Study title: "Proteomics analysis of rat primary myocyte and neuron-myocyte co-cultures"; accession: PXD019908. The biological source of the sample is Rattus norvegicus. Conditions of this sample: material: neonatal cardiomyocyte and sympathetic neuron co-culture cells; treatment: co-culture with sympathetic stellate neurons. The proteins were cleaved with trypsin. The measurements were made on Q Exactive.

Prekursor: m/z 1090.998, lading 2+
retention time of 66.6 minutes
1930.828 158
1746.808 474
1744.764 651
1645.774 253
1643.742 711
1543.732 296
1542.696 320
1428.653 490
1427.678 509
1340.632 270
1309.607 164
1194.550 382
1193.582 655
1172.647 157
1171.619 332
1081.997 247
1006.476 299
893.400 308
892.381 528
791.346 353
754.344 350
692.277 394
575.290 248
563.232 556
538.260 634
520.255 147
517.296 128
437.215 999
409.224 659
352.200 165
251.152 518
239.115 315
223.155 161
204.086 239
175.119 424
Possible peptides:
* ADIHTTDSFSTLTVENC[+57.0215]NR [99%]
Modifications: carbamidomethylation on C17
Formula: C89H141N27O35S
Calculated mass: 2179.9804 Da
Species: Rattus norvegicus
Measured neutral mass: 2179.981 Da
Order not shown by the fragments: A1-H4, S10-L12, N16-N18
Interpreted peaks: 175.119 y1, 563.232 y4, 692.277 y5, 791.346 y6, 892.381 y7, 1193.582 y10, 1340.632 y11, 1427.678 y12, 1542.696 y13, 1643.742 y14, 1744.764 y15, 437.215 b4, 538.260 b5, 754.344 b7, 520.255 b5-18, 1081.997 p-18^2, 223.155 int(IH-28), 239.115 int(HT), 251.152 int(IH), 352.200 int(IHT)